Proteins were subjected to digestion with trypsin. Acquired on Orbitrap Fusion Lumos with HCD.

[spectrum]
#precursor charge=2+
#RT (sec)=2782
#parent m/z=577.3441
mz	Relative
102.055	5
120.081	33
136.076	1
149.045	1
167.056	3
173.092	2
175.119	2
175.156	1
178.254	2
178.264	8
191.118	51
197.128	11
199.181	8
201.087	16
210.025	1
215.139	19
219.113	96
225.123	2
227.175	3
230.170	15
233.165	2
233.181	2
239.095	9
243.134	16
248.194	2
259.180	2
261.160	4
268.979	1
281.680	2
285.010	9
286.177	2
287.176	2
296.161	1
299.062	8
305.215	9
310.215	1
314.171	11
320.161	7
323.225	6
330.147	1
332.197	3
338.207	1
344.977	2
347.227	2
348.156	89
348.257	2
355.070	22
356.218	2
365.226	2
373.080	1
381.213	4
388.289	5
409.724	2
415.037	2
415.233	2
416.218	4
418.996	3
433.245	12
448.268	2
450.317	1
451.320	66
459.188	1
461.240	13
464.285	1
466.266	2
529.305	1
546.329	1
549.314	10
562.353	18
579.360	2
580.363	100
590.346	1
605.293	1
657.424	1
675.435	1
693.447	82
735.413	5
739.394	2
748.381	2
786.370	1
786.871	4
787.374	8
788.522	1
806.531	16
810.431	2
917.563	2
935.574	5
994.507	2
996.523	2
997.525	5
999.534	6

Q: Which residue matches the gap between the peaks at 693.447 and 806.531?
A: Measured gap 113.084 versus residue mass 113.084: a match to leucine or isoleucine (L/I).

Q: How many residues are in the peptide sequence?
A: The peptide has 7 residues.

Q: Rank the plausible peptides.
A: FAEIIEK(+304.21)
P(correct): 98%

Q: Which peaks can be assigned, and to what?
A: imm E 102.055, imm F 120.081, int AE-CO 173.092, a2 191.118, int II-CO 199.181, int AE 201.087, int EI-CO 215.139, b2 219.113, int EI-H2O 225.123, int II 227.175, int EI 243.134, int AEI-H2O 296.161, tag ion 305.215, int AEI 314.171, a3 320.161, b3-H2O 330.147, int EII-H2O 338.207, b3 348.156, int EII 356.218, a4 433.245, y1 451.320, b4 461.240, y2-H2O 562.353, y2 580.363, y3-H2O 675.435, y3 693.447, y4-H2O 788.522, y4 806.531, y5-H2O 917.563, y5 935.574